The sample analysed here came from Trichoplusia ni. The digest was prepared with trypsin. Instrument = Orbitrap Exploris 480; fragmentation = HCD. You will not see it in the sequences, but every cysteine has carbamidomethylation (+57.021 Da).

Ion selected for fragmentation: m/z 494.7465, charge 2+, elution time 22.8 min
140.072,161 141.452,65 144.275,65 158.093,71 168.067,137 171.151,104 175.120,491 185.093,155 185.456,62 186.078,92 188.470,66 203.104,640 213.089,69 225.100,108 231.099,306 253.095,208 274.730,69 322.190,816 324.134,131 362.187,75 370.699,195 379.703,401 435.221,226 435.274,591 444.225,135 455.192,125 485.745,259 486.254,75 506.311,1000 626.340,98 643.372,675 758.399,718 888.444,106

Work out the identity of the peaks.
506.311	y4
322.190	y5++
758.399	y6
643.372	y5
203.104	a2
435.274	y3
175.120	y1
379.703	y6++
231.099	b2
485.745	precursor-H2O++
435.221	y7-H2O++
253.095	internal-DH
370.699	y6-H2O++
444.225	y7++
324.134	internal-DHA
225.100	internal-DH-CO
626.340	y5-NH3
158.093	y1-NH3
213.089	b2-H2O

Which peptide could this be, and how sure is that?
TEDHAFIR (confidence 99%)